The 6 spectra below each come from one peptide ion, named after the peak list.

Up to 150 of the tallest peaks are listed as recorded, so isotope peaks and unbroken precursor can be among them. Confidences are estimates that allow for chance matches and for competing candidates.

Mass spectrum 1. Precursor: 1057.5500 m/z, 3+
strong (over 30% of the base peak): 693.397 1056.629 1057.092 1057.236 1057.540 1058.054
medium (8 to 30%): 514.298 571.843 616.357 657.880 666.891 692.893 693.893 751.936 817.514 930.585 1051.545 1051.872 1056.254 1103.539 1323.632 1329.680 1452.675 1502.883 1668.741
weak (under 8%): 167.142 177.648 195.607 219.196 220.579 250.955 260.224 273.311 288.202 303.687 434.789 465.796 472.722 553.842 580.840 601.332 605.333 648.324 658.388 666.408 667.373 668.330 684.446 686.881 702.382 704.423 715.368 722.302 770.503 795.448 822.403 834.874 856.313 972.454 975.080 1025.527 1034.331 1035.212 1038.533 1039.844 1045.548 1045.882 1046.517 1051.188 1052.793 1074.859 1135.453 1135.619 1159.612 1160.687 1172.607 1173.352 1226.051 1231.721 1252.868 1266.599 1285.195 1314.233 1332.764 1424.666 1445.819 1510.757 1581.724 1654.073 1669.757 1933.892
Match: [iTRAQ8plex]-ASAGLIITEATAVSEEGYGW[Dioxidation]LNSPELR (highly likely)
Formula: C132[13C]7H220N35[15N]O48
Matched intensity: 34%
Bonds covered: 17 of 26
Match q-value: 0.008
Precursor neutral mass: 3169.628 Da
Marked peaks:
ion	m/z
y2	288.202
y4	514.298
y5	601.332
b5	704.423
y6	715.368
b6	817.514
y14++	834.874
b7	930.585
y8	1046.517
precursor-H2O+++	1051.545
precursor-H2O+++ iso1	1051.872
precursor+++	1057.540
y9	1103.539
b9	1160.687
b10	1231.721
y10	1266.599
y11	1323.632
b11	1332.764
y12	1452.675
b13	1502.883
y13	1581.724
y14	1668.741
y14 iso1	1669.757

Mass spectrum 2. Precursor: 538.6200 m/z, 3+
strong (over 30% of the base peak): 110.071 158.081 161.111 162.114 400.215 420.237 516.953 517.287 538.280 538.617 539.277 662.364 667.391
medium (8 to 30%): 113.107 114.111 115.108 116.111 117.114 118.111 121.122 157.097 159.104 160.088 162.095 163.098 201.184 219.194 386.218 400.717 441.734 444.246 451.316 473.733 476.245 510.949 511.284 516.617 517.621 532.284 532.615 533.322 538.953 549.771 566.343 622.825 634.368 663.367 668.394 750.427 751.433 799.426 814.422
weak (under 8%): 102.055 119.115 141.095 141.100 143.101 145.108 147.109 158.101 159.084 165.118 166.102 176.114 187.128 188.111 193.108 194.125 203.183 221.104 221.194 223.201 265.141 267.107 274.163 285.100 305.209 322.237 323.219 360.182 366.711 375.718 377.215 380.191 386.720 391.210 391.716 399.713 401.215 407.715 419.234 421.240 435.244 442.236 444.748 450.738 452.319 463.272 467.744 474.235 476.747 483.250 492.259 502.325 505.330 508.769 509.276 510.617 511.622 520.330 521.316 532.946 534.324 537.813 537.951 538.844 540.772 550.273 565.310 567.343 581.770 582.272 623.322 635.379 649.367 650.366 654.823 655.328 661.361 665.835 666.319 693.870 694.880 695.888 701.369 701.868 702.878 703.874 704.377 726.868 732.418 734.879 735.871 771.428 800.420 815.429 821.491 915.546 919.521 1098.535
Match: [iTRAQ8plex]-DIEHM[Oxidation]TDK[iTRAQ8plex] picked at isotope +1 (almost certain)
Formula: C54[13C]14H113N17[15N]2O23S
Matched intensity: 57%
Bonds covered: 7 of 7
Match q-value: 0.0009
Protein: ABC transporter domain-containing protein (PHATRDRAFT_27838, B7G0T6)
Organism: Phaeodactylum tricornutum
Precursor neutral mass: 1612.838 Da (M+1 peak)
Marked peaks:
ion	m/z
imm(E)	102.055
imm(H)	110.071
tag reporter	113.107
tag reporter	114.111
tag reporter	115.108
tag reporter	116.111
tag reporter	117.114
tag reporter	118.111
tag reporter	119.115
tag reporter	121.122
EH internal	267.107
HM[Oxidation] internal	285.100
intact tag	305.209
y4-CH4SO++	375.718
IEH internal	380.191
b4-H2O++	391.210
b4++	400.215
b4++ iso1	400.717
b4++ iso2	401.215
y4++	407.715
b1	420.237
b1 iso1	421.240
y5-CH4SO++	444.246
y5-CH4SO++ iso1	444.748
y1	451.316
y1 iso1	452.319
b5++	473.733
b5++ iso1	474.235
y5++	476.245
y5++ iso1	476.747
a2	505.330
y6-CH4SO++	508.769
precursor-CH4SO+++	516.953
precursor-CH4SO+++ iso1	517.287
precursor-CH4SO+++ iso2	517.621
precursor-H2O+++	532.284
precursor-H2O+++ iso1	532.615
precursor-H2O+++ iso2	532.946
b2	533.322
b2 iso1	534.324
y6++	540.772
y2	566.343
y2 iso1	567.343
b7++	581.770
b7++ iso1	582.272
a3	634.368
y3-NH3	650.366
b3	662.364
b3 iso1	663.367
y3	667.391
y3 iso1	668.394
y4-CH4SO	750.427
y4-CH4SO iso1	751.433
a4	771.428
b4	799.426
y4	814.422
y4 iso1	815.429
b7-CH4SO	1098.535

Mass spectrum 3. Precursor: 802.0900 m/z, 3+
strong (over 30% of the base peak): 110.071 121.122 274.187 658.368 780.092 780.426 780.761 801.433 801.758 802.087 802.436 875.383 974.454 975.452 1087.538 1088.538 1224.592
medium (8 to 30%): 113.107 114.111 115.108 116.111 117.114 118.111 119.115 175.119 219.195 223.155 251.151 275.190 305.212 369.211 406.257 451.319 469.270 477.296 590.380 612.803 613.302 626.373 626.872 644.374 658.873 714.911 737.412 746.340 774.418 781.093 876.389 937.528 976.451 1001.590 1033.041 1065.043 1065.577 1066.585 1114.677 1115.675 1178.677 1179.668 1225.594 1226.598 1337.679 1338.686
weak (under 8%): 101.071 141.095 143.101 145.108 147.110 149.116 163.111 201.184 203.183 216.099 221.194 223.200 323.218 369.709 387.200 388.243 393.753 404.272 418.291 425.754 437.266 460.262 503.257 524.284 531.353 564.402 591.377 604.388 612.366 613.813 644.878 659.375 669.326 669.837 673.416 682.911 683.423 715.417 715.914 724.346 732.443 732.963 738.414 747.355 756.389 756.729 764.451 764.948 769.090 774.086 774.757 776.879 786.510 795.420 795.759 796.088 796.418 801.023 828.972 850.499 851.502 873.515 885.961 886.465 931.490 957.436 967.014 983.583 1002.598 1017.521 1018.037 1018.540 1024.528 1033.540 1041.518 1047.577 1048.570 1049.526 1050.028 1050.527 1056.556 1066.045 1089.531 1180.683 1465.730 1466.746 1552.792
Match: [iTRAQ8plex]-TALM[Oxidation]LSQIHLVENENDVR picked at isotope +2 (almost certain)
Formula: C95[13C]7H172N29[15N]O34S
Matched intensity: 69%
Bonds covered: 15 of 17
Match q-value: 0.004
Protein: isoleucine--tRNA ligase (PTTT1_LOCUS362, A0A8J9WZV3)
Organism: Phaeodactylum tricornutum
Precursor neutral mass: 2403.248 Da (M+2 peak)
Marked peaks:
ion	m/z
imm(Q)	101.071
imm(H)	110.071
tag reporter	113.107
tag reporter	114.111
tag reporter	115.108
tag reporter	116.111
tag reporter	117.114
tag reporter	118.111
tag reporter	119.115
tag reporter	121.122
y1	175.119
SQ internal	216.099
IH-CO internal	223.155
IH internal	251.151
y2	274.187
y2 iso1	275.190
intact tag	305.212
b1	406.257
b2	477.296
y4	503.257
b3	590.380
y10++	612.803
y10++ iso1	613.302
b9++	658.368
b9++ iso1	658.873
b9++ iso2	659.375
b4-CH4SO	673.416
b10++	714.911
b10++ iso1	715.417
b10++ iso2	715.914
b4	737.412
b4 iso1	738.414
y6	746.340
b11++	764.451
b11++ iso1	764.948
y13++	776.879
precursor-CH4SO+++	780.092
precursor-CH4SO+++ iso1	780.426
precursor-CH4SO+++ iso2	780.761
precursor-CH4SO+++ iso3	781.093
precursor-H2O+++	795.420
precursor-NH3+++	795.759
precursor-NH3+++ iso1	796.088
precursor-NH3+++ iso2	796.418
b12++	828.972
b5	850.499
b5 iso1	851.502
y7	875.383
y7 iso1	876.389
b6	937.528
y8-NH3	957.436
y8	974.454
y8 iso1	975.452
y8 iso2	976.451
b7-CH4SO	1001.590
b7-CH4SO iso1	1002.598
b7-H2O	1047.577
b16++	1065.043
b7	1065.577
b7 iso1	1066.585
y9	1087.538
y9 iso1	1088.538
b8-CH4SO	1114.677
b8-CH4SO iso1	1115.675
b8	1178.677
y10	1224.592
y10 iso1	1225.594
y10 iso2	1226.598
y11	1337.679
y11 iso1	1338.686
y12	1465.730
y12 iso1	1466.746
y13	1552.792

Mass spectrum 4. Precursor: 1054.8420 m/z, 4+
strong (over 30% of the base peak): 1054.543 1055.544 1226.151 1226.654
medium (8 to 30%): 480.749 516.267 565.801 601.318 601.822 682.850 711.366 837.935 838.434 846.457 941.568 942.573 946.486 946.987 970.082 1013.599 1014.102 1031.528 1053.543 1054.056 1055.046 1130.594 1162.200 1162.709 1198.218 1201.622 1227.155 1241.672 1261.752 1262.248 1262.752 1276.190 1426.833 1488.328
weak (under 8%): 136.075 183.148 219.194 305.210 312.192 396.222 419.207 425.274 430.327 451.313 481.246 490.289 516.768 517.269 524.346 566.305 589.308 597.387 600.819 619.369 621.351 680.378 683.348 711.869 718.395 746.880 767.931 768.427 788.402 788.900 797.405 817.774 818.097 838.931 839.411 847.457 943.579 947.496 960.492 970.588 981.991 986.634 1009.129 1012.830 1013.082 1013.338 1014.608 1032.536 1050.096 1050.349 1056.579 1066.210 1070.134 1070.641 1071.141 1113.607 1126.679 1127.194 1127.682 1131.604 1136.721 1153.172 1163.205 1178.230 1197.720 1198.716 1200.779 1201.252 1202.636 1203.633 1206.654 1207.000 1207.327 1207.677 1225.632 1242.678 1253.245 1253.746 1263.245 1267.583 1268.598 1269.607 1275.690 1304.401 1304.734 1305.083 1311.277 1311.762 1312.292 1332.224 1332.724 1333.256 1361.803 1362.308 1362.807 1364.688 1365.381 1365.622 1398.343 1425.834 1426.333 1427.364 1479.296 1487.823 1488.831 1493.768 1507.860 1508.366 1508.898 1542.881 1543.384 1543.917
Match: [iTRAQ8plex]-DANLQPIGQPTLLVPAEELANDFEAGK[iTRAQ8plex]SVTLTVR picked at isotope +1 (highly likely)
Formula: C173[13C]14H308N48[15N]2O59
Matched intensity: 24%
Bonds covered: 9 of 33
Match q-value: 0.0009
Protein: peptidylprolyl isomerase (PHATRDRAFT_bd1648, B7S404)
Organism: Phaeodactylum tricornutum
Precursor neutral mass: 4215.339 Da (M+1 peak)
Marked peaks:
ion	m/z
intact tag	305.210
PTL internal	312.192
QPIG internal	396.222
PTLL internal	425.274
b4	718.395
y20+++	817.774
b5	846.457
b5 iso1	847.457
y16++	1013.082
precursor-H2O++++	1050.096
precursor-H2O++++ iso1	1050.349
b7	1056.579
b8	1113.607
y20++	1226.151
y20++ iso1	1226.654
y20++ iso2	1227.155
b9	1241.672
b9 iso1	1242.678
y21++	1275.690
y21++ iso1	1276.190
y22++	1332.224
y22++ iso1	1332.724
y25-NH3++	1479.296
y25++	1487.823
y25++ iso1	1488.328
y25++ iso2	1488.831

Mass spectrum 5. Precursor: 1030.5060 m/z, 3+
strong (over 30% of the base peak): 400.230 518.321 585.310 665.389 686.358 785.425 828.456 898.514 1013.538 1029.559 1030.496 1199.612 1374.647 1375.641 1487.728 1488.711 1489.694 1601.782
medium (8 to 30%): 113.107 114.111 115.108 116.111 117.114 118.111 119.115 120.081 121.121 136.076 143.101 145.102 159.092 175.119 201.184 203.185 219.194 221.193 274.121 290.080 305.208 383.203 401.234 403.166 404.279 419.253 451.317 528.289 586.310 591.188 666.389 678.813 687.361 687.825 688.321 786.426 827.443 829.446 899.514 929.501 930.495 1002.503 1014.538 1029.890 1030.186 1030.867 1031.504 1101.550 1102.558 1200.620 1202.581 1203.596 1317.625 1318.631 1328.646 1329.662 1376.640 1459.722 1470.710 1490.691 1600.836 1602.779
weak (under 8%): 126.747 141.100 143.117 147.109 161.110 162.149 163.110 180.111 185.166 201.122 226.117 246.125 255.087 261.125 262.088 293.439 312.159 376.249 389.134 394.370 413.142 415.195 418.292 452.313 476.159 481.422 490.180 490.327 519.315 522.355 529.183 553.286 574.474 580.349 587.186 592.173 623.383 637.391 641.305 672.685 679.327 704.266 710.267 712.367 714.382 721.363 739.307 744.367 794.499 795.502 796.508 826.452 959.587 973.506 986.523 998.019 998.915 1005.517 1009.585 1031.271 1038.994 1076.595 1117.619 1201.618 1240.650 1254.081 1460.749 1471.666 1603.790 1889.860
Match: [iTRAQ8plex]-NVFYTGDTDGILC[Carbamidomethyl]EWDLVTGQPQR picked at isotope +1 (almost certain)
Formula: C129[13C]7H206N35[15N]O44S
Matched intensity: 63%
Bonds covered: 20 of 23
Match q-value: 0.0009
Protein: Guanine nucleotide-binding protein subunit beta-like protein (PTTT1_LOCUS50579, A0A8J9XCL5)
Organism: Phaeodactylum tricornutum
Precursor neutral mass: 3088.496 Da (M+1 peak)
Marked peaks:
ion	m/z
tag reporter	113.107
tag reporter	114.111
tag reporter	115.108
tag reporter	116.111
tag reporter	117.114
tag reporter	118.111
tag reporter	119.115
tag reporter	121.121
imm(Y)	136.076
imm(W)	159.092
y1	175.119
VT internal	201.122
QP internal	226.117
LC[Carbamidomethyl]-CO internal	246.125
LC[Carbamidomethyl] internal	274.121
C[Carbamidomethyl]E internal	290.080
y3-NH3	383.203
y3	400.230
y3 iso1	401.234
LC[Carbamidomethyl]E internal	403.166
WDL internal	415.195
b1	419.253
C[Carbamidomethyl]EW internal	476.159
a2	490.327
b2	518.321
y4	528.289
y5	585.310
y5 iso1	586.310
C[Carbamidomethyl]EWD internal	591.188
a3	637.391
b3	665.389
b3 iso1	666.389
y6	686.358
y6 iso1	687.361
y7	785.425
y7 iso1	786.426
b4	828.456
y8	898.514
y8 iso1	899.514
b5	929.501
b6	986.523
y9	1013.538
y9 iso1	1014.538
b7	1101.550
b7 iso1	1102.558
y10	1199.612
y10 iso1	1200.620
y10 iso2	1201.618
b9	1317.625
b9 iso1	1318.631
y11	1328.646
b10	1374.647
b10 iso1	1375.641
b10 iso2	1376.640
b11-NH3	1470.710
y12-NH3	1471.666
b11	1487.728
y13	1601.782
y13 iso1	1602.779
y13 iso2	1603.790

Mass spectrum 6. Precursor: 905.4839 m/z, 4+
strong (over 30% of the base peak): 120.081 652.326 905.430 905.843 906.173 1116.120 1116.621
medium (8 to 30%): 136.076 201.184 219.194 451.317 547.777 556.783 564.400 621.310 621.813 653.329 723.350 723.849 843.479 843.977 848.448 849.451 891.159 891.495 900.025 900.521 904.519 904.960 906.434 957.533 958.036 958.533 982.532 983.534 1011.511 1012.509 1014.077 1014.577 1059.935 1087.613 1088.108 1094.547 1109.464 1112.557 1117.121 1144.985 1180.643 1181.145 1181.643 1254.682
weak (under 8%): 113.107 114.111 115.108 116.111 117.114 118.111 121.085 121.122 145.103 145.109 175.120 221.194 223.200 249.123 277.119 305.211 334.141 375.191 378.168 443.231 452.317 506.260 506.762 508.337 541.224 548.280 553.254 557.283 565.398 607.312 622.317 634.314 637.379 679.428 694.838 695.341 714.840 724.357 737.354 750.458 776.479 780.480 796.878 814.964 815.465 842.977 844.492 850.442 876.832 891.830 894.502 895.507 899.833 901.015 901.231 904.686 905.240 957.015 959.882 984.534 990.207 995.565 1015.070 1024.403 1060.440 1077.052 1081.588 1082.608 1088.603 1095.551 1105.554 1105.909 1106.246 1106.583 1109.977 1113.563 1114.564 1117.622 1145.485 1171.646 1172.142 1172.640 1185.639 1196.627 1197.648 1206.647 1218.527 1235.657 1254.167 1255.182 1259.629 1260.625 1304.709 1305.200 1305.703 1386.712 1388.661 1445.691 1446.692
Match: [iTRAQ8plex]-C[Carbamidomethyl]SVPVYTFEGFLDLGK[iTRAQ8plex]DVSDTDLK[iTRAQ8plex] picked at isotope +1 (almost certain)
Formula: C142[13C]21H257N36[15N]3O50S
Matched intensity: 38%
Bonds covered: 17 of 23
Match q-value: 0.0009
Precursor neutral mass: 3617.906 Da (M+1 peak)
Marked peaks:
ion	m/z
tag reporter	113.107
tag reporter	114.111
tag reporter	115.108
tag reporter	116.111
tag reporter	117.114
tag reporter	118.111
tag reporter	121.122
imm(Y)	136.076
intact tag	305.211
FEG internal	334.141
TFE internal	378.168
y1	451.317
y1 iso1	452.317
YTFE internal	541.224
y2	564.400
y2 iso1	565.398
y3	679.428
PVYTFE internal	737.354
y4	780.480
y9++	814.964
y9++ iso1	815.465
y10++	843.479
y10++ iso1	843.977
y5	895.507
y11++	900.025
y11++ iso1	900.521
y11++ iso2	901.015
y12++	957.533
y12++ iso1	958.036
y12++ iso2	958.533
y6	982.532
y6 iso1	983.534
y6 iso2	984.534
y13++	1014.077
y13++ iso1	1014.577
y13++ iso2	1015.070
y14++	1087.613
y14++ iso1	1088.108
y14++ iso2	1088.603
y15++	1116.120
y15++ iso1	1116.621
y15++ iso2	1117.121
y15++ iso3	1117.622
y16-H2O++	1171.646
y16-H2O++ iso1	1172.142
y16-H2O++ iso2	1172.640
y16++	1180.643
y16++ iso1	1181.145
y16++ iso2	1181.643
y8	1196.627
precursor+++	1206.647
y17++	1254.167
y18++	1304.709
y18++ iso1	1305.200
y18++ iso2	1305.703

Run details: Sample from Phaeodactylum tricornutum. Digestion enzyme: trypsin. The experiment used LTQ Orbitrap Velos as its mass spectrometer.